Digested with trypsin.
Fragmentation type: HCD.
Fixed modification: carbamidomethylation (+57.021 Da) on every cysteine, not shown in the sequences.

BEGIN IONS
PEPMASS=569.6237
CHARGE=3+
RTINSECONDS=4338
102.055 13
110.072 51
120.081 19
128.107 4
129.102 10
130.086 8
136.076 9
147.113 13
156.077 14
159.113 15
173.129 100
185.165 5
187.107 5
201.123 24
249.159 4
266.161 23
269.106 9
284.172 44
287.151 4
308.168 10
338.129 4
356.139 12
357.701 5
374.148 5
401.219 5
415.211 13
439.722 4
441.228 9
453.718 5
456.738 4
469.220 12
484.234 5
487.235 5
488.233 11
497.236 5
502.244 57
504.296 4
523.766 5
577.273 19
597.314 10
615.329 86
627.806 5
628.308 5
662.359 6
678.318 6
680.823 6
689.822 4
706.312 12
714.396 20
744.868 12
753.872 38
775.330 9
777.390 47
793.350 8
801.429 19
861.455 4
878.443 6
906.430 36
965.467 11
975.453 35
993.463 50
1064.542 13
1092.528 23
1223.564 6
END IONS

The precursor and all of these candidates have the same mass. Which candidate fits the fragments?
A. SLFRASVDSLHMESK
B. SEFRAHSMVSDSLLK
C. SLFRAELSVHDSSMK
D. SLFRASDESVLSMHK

It is D, SLFRASDESVLSMHK. Number of matched b and y ions: 5 for A, 2 for B, 5 for C and 20 for D.

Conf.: high
Identified fragments: a2 at 173.129, y5 at 615.329, y4 at 502.244, immonium H at 110.072, b9 at 993.463, b7 at 777.390, y2 at 284.172, y13^2 at 753.872, b8 at 906.430, b9-18 at 975.453, b2 at 201.123, y2-18 at 266.161, b10 at 1092.528, y6 at 714.396, immonium F at 120.081, y7 at 801.429, int SV-28 at 159.113, y3 at 415.211, immonium E at 102.055, y1 at 147.113, a10 at 1064.542, y13-18^2 at 744.868, int SMH at 356.139, int LSMH at 469.220, a9 at 965.467, b9-18^2 at 488.233, y1-18 at 129.102, y5^2 at 308.168, y5-18 at 597.314, int MH at 269.106, y1-17 at 130.086, b6 at 662.359, y6^2 at 357.701, b9^2 at 497.236, y7^2 at 401.219, y4-18 at 484.234, b8^2 at 453.718, int SV at 187.107, y8-18^2 at 456.738, int SMH-18 at 338.129, b4 at 504.296